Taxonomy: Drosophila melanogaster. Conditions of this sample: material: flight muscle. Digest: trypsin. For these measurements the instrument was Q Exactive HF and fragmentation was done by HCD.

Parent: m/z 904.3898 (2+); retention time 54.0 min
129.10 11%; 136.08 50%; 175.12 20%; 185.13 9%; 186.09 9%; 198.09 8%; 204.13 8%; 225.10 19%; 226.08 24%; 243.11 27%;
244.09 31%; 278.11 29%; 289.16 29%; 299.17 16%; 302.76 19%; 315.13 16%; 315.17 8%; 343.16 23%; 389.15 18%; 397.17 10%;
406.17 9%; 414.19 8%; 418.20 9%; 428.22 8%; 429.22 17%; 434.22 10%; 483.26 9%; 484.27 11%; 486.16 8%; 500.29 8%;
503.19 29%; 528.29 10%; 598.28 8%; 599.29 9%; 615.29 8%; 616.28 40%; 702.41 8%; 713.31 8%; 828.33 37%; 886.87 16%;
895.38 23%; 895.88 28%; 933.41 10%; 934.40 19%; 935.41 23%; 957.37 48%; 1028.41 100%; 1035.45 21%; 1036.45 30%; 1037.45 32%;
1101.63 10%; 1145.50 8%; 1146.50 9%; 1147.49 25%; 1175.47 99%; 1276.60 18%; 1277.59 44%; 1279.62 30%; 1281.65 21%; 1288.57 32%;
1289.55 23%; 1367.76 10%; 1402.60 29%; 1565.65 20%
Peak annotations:
| m/z | ion |
|---|---|
| 136.08 | Y immonium |
| 175.12 | y1 |
| 225.10 | b2-H2O |
| 226.08 | b2-NH3 |
| 243.11 | b2 |
| 244.09 | int(EGG) |
| 278.11 | int(NY) |
| 289.16 | y3 |
| 389.15 | b3-NH3 |
| 406.17 | b3 |
| 418.20 | y4 |
| 503.19 | b4-NH3 |
| 615.29 | b5-H2O |
| 616.28 | b5-NH3 |
| 828.33 | y7 |
| 895.38 | precursor-H2O(2+) |
| 895.88 | precursor-NH3(2+) |
| 957.37 | y8 |
| 1028.41 | y9 |
| 1175.47 | y10 |
| 1288.57 | y11 |
| 1402.60 | y12 |
| 1565.65 | y13 |
Assignment: QNYNLFAEC(+57.02)SYEGGR
Match probability: 99%
Alternative assignments: none
Chemical formula: C77H110N22O27S
Calculated monoisotopic mass: 1806.7631 Da
Precursor mass error: +1.1 ppm
Backbone bonds with an ion: 10 of 14
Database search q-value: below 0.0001
Observed mass: 1806.765 Da
Order not fixed by the main ion series: Q1-N2, C9-Y11